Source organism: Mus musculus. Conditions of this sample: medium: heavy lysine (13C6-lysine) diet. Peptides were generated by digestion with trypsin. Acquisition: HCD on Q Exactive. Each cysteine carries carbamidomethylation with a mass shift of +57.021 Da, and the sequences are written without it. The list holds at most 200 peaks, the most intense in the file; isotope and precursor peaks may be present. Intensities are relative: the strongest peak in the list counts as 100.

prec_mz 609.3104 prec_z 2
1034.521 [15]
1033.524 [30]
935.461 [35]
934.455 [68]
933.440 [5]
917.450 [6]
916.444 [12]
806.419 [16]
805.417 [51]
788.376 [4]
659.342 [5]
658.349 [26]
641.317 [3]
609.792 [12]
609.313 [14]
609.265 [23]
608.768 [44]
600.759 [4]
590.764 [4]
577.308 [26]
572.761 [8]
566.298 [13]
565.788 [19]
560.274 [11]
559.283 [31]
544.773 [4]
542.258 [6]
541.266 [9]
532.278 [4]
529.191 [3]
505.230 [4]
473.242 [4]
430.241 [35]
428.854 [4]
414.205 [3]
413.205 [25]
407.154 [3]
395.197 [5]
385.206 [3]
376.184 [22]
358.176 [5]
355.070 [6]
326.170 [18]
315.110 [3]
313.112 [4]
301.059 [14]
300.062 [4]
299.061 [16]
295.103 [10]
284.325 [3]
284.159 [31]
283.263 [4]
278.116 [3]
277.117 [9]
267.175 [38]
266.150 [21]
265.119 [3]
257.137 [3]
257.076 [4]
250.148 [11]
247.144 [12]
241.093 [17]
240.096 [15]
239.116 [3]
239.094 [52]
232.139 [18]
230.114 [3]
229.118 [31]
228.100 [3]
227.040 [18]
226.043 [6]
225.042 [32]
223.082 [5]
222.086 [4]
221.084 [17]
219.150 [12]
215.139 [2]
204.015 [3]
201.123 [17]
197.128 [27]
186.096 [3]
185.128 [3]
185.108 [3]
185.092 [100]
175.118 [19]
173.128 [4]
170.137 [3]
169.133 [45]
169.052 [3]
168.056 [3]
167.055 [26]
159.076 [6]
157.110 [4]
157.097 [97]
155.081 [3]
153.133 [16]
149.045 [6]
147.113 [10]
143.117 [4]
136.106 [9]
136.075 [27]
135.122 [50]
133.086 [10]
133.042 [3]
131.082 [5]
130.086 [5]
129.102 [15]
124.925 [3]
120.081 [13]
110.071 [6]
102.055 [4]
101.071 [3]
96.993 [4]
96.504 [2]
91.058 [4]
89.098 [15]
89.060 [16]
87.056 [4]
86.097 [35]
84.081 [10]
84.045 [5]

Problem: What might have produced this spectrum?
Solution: SPVEFVEYNK[Label:13C(6)]
Est. probability: 99%

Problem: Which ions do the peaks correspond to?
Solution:
immonium E-H2O 84.045
immonium N 87.056
immonium E 102.055
immonium F 120.081
y1-H2O 135.122
immonium Y 136.075
y1-NH3 136.106
y1 153.133
a2 157.097
internal PV-CO 169.133
internal PV-CO isotope 170.137
b2 185.092
b2 isotope 186.096
internal PV 197.128
internal VE-CO 201.123
internal FV-CO 219.150
internal VE 229.118
internal FV 247.144
y2-NH3 250.148
b3-H2O 266.150
y2 267.175
internal EF 277.117
b3 284.159
internal PVE 326.170
internal VEF-H2O 358.176
internal VEF 376.184
a4 385.206
b4-H2O 395.197
internal EYN 407.154
b4 413.205
b4 isotope 414.205
y3 430.241
internal PVEF 473.242
internal EFVE 505.230
a5 532.278
y4-H2O 541.266
b5-H2O 542.258
y4 559.283
b5 560.274
y9^2 565.788
precursor^2 609.313
b6-H2O 641.317
y5 658.349
b6 659.342
b7 788.376
y6 805.417
y6 isotope 806.419
y7-H2O 916.444
y7-H2O isotope 917.450
b8-H2O 933.440
y7 934.455
y7 isotope 935.461
y8 1033.524
y8 isotope 1034.521

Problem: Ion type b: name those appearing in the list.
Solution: b2, b3, b4, b5, b6 and b7.

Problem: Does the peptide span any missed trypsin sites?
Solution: Missed cleavages: none.

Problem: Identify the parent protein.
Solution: 1-phosphatidylinositol 4,5-bisphosphate phosphodiesterase beta-1 (Plcb1, Q9Z1B3), residues 582 to 591; the same sequence is also encoded elsewhere (other genes: 1).